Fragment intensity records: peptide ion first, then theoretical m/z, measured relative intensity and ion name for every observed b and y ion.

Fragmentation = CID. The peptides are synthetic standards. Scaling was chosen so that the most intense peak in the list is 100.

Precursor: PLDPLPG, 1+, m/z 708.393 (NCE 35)
326.171 38 b3
383.229 17 y4
423.224 8 b4
498.256 5 y5
536.308 100 b5
633.361 5 b6

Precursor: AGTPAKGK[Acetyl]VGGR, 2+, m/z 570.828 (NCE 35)
230.114 2 b3
289.162 4 y3
372.230 11 y7^2
388.230 5 y4
398.203 2 b5
407.748 4 y8^2
455.261 1 b10^2
456.275 100 y9^2
506.799 11 y10^2
526.298 4 b6
535.309 2 y11^2
558.336 4 y5
615.357 40 y6
743.452 16 y7
753.425 2 b8
814.489 7 y8
852.494 2 b9
911.542 14 y9

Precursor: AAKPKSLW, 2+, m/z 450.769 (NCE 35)
143.081 3 b2
205.097 23 y1
248.666 1 b5^2
271.176 3 b3
318.181 4 y2
348.724 4 b7^2
368.229 2 b4
379.732 40 y6^2
405.213 3 y3
415.250 17 y7^2
496.324 4 b5
533.308 3 y4
583.356 5 b6
630.361 100 y5
696.440 34 b7
758.456 11 y6

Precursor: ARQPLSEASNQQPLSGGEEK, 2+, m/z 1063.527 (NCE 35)
356.204 2 b3
462.219 4 y4
519.241 11 y5
566.341 8 b5
606.273 21 y6
653.373 4 b6
719.357 3 y7
780.860 3 y15^2
782.416 19 b7
816.410 81 y8
853.453 13 b8
885.929 2 y17^2
925.953 6 b18^2
940.485 8 b9
944.468 4 y9
990.474 7 b19^2
1028.009 2 y19^2
1054.528 26 b10
1182.586 26 b11
1186.570 6 y11
1273.602 10 y12
1310.645 100 b12
1344.639 11 y13
1407.698 1 b13
1473.682 3 y14
1520.782 21 b14
1560.714 6 y15
1607.814 11 b15
1664.835 4 b16
1721.857 2 b17
1770.850 4 y17
1850.899 7 b18

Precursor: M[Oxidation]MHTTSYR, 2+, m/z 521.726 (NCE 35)
175.119 5 y1
259.099 1 b4^2
279.083 10 b2
338.182 3 y2
382.688 100 y6^2
416.142 22 b3
425.214 13 y3
448.208 9 y7^2
526.262 12 y4
618.237 5 b5
627.310 70 y5
705.269 3 b6
764.369 56 y6
868.333 3 b7
895.409 3 y7

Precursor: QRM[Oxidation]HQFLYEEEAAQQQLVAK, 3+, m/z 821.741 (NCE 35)
279.684 2 y5^2
317.218 10 y3
349.164 3 b5^2
422.698 3 b6^2
430.302 13 y4
432.202 3 b3
443.261 1 y8^2
478.780 2 y9^2
479.240 7 b7^2
543.301 2 y10^2
558.361 11 y5
560.771 5 b8^2
569.261 3 b4
607.822 3 y11^2
625.293 12 b9^2
672.344 7 y12^2
686.420 22 y6
689.814 8 b10^2
697.320 3 b5
754.335 18 b11^2
789.854 100 b12^2
810.417 28 y14^2
814.478 17 y7
844.388 2 b6
883.952 3 y15^2
885.515 41 y8
889.402 28 b14^2
947.981 2 y16^2
953.431 19 b15^2
956.552 22 y9
957.472 15 b7
1017.460 21 b16^2
1074.002 18 b17^2
1085.595 11 y10
1120.536 3 b8
1123.537 72 b18^2
1159.055 33 b19^2
1214.638 11 y11
1249.578 2 b9
1343.680 5 y12
1506.743 3 y13
1507.663 4 b11